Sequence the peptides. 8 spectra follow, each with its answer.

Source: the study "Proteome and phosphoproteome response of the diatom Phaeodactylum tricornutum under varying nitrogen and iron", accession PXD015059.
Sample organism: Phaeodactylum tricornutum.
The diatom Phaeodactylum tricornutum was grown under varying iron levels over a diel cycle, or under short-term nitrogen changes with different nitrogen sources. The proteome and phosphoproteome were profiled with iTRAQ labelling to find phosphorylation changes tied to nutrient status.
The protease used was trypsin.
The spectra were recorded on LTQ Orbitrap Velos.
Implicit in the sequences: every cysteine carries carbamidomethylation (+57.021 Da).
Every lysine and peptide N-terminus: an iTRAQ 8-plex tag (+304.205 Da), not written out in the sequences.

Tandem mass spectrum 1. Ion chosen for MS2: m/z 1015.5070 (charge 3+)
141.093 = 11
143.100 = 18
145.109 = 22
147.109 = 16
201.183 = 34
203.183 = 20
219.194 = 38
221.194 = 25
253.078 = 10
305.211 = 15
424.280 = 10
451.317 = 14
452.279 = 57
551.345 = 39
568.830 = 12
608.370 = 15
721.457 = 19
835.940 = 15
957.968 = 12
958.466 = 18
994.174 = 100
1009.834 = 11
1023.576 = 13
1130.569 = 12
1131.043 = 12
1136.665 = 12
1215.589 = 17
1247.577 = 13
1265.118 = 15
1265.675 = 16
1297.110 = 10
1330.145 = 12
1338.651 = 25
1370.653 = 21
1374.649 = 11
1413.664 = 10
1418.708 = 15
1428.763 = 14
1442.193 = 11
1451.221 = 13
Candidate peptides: {"FVGLM[Oxidation]FDEDNQYELSEERAK": "firm, 99%"}
Formula: C120[13C]14H206N32[15N]2O44S
Bonds covered: 11 of 19
Organism: Phaeodactylum tricornutum
Fragment assignments: {"tag ion": 305.211, "a1": 424.280, "y1": 451.317, "b1": 452.279, "b2": 551.345, "y7^2+": 568.830, "b3": 608.370, "b4": 721.457, "y11^2+": 835.940, "y13^2+": 957.968, "y13^2+ isotope": 958.466, "precursor-64^3+": 994.174, "precursor-17^3+": 1009.834, "y6": 1023.576, "b7": 1130.569, "y7": 1136.665, "y18-64^2+": 1215.589, "y18^2+": 1247.577, "y19-64^2+": 1265.118, "y8": 1265.675, "y19^2+": 1297.110, "b9": 1374.649, "y9": 1428.763}

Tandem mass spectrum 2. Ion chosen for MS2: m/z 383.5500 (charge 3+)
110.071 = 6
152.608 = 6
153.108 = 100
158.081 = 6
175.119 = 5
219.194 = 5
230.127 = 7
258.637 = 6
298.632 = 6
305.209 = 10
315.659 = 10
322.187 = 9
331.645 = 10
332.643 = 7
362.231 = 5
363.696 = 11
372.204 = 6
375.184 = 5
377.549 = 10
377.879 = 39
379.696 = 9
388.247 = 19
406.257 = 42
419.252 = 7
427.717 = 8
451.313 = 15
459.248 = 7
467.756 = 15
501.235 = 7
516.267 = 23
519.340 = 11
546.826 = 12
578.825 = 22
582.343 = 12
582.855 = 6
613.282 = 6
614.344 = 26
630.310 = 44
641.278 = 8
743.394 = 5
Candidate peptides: {"TINGHFR": "good, 90%"}
Formula: C44[13C]7H81N16[15N]O13
Bonds covered: 6 of 6
Organism: Phaeodactylum tricornutum
Fragment assignments: {"Imm-H": 110.071, "y1": 175.119, "y3^2+": 230.127, "y4^2+": 258.637, "y5^2+": 315.659, "y2": 322.187, "y6^2+": 372.204, "precursor-18^3+": 377.549, "precursor-17^3+": 377.879, "b1": 406.257, "y3": 459.248, "y4": 516.267, "b2": 519.340, "y5-17": 613.282, "y5": 630.310, "y6": 743.394}

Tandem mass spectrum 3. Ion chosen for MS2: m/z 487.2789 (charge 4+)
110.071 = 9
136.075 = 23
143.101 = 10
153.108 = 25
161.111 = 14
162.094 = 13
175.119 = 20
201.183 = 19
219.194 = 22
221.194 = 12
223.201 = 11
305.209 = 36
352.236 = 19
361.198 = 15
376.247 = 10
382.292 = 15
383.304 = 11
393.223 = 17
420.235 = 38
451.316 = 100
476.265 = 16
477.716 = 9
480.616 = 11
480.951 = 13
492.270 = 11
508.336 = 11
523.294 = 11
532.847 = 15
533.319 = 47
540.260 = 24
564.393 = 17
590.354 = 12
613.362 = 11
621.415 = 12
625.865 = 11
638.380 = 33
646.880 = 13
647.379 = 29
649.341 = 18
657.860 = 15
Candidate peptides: {"DIVKDNIM[Oxidation]FAR": "firm, 99%"}
Formula: C72[13C]14H144N22[15N]2O24S
Bonds covered: 9 of 10
Organism: Phaeodactylum tricornutum
Fragment assignments: {"y1": 175.119, "tag ion": 305.209, "y3": 393.223, "b1": 420.235, "b4^2+": 532.847, "b2": 533.319, "y4": 540.260, "b5^2+": 590.354, "b6-18^2+": 638.380, "b6^2+": 647.379, "y8-17^2+": 649.341, "y8^2+": 657.860}

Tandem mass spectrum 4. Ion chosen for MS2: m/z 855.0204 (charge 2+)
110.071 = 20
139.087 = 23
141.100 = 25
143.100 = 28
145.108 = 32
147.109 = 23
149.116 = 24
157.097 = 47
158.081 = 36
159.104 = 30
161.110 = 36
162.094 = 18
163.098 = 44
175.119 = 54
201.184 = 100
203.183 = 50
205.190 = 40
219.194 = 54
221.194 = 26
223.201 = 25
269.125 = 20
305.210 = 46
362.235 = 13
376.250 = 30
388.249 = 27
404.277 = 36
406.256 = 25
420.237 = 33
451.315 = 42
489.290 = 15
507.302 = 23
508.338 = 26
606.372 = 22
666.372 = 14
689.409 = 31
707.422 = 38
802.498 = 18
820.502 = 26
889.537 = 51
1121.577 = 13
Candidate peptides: {"TTVTLPNGIGK": "firm, 99%"}
Formula: C62[13C]14H133N19[15N]2O22
Bonds covered: 7 of 10
Organism: Phaeodactylum tricornutum
Fragment assignments: {"internal PNG": 269.125, "tag ion": 305.210, "b1": 406.256, "y1": 451.315, "b2-18": 489.290, "b2": 507.302, "y2": 508.338, "b3": 606.372, "b4-18": 689.409, "b4": 707.422, "b5-18": 802.498, "b5": 820.502, "y6": 889.537}

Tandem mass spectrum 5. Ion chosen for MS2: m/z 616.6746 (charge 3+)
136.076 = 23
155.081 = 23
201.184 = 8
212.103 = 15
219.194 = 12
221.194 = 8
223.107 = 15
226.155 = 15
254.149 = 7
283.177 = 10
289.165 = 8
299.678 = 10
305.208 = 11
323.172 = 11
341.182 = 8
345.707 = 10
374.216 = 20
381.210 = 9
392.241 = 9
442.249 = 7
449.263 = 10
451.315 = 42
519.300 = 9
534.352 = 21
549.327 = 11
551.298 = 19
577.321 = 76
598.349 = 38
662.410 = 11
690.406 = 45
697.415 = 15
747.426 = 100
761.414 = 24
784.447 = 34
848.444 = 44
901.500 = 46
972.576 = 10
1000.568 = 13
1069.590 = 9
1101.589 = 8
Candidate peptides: {"SGQLGPGVSYM[Oxidation]K": "firm, 99%"}
Formula: C67[13C]14H134N20[15N]2O24S
Bonds covered: 10 of 11
Organism: Phaeodactylum tricornutum
Fragment assignments: {"Imm-Y": 136.076, "internal GP": 155.081, "internal GPG": 212.103, "internal PGV": 254.149, "y2^2+": 299.678, "internal PGVS": 341.182, "y3^2+": 381.210, "b1": 392.241, "b2": 449.263, "y1": 451.315, "y7-64^2+": 519.300, "y2-64": 534.352, "a3": 549.327, "y7^2+": 551.298, "b3": 577.321, "y2": 598.349, "a4": 662.410, "b4": 690.406, "y3-64": 697.415, "b5": 747.426, "y3": 761.414, "y4-64": 784.447, "y4": 848.444, "b7": 901.500, "a8": 972.576, "b8": 1000.568, "b9-18": 1069.590, "y7": 1101.589}

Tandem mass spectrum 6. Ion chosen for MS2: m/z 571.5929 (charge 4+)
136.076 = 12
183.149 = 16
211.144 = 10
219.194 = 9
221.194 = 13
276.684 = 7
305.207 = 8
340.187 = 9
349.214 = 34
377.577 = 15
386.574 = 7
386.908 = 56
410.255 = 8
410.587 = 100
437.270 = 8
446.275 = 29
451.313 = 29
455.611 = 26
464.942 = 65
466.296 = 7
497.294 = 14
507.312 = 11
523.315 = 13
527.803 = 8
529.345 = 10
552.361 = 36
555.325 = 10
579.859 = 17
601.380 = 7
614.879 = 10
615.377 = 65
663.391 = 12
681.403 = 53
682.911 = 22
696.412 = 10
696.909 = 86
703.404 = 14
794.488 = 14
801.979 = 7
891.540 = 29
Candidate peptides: {"GKHNLAYPIETK": "firm, 99%"}
Formula: C83[13C]21H171N26[15N]3O27
Bonds covered: 9 of 11
Organism: Phaeodactylum tricornutum
Fragment assignments: {"Imm-Y": 136.076, "internal PI-28": 183.149, "internal PI": 211.144, "y2^2+": 276.684, "b4^3+": 349.214, "b5^3+": 386.908, "b6^3+": 410.587, "y5-18^2+": 437.270, "y5^2+": 446.275, "y1": 451.313, "b7^3+": 464.942, "b3^2+": 466.296, "b8^3+": 497.294, "b4^2+": 523.315, "y6^2+": 527.803, "y2": 552.361, "b5^2+": 579.859, "b6^2+": 615.377, "y3-18": 663.391, "y3": 681.403, "b7^2+": 696.909, "y4": 794.488, "b9^2+": 801.979, "y5": 891.540}

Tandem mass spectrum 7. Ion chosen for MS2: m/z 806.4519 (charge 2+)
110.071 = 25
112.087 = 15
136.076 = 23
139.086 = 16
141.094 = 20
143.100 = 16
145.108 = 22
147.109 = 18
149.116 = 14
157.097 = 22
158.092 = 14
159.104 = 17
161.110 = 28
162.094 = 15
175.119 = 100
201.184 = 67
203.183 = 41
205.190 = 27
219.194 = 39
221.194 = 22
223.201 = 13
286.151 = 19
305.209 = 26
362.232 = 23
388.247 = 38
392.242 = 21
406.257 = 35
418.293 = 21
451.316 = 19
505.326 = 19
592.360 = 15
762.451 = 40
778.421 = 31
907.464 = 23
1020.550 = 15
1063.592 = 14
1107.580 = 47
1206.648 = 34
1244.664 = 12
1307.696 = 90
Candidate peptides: {"TVSLESAAFVQR": "firm, 99%"}
Formula: C64[13C]7H118N19[15N]O22
Bonds covered: 7 of 11
Organism: Phaeodactylum tricornutum
Fragment assignments: {"Imm-R-17": 112.087, "y1-17": 158.092, "y1": 175.119, "y2-17": 286.151, "b1": 406.257, "b2": 505.326, "b3": 592.360, "y7": 778.421, "y8": 907.464, "y9": 1020.550, "b8": 1063.592, "y10": 1107.580, "y11": 1206.648}

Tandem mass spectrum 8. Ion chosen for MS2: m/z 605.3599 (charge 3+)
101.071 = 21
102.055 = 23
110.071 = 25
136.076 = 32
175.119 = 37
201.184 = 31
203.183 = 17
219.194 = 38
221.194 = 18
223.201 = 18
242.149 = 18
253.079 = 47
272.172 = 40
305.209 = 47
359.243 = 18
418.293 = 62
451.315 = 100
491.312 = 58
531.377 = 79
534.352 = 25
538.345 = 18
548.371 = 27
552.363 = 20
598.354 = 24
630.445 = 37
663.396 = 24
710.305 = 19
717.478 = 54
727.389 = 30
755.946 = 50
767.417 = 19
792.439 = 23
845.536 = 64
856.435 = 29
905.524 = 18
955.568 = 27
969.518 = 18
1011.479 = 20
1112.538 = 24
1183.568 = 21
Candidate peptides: {"SVLIQLEEM[Oxidation]K": "firm, 99%"}
Formula: C66[13C]14H140N18[15N]2O24S
Bonds covered: 7 of 9
Organism: Phaeodactylum tricornutum
Fragment assignments: {"Imm-Q": 101.071, "Imm-E": 102.055, "tag ion": 305.209, "y1": 451.315, "b2": 491.312, "y2-64": 534.352, "y2": 598.354, "y3-64": 663.396, "b4": 717.478, "y3": 727.389, "y4-64": 792.439, "b5": 845.536, "y4": 856.435, "y5-64": 905.524, "y5": 969.518}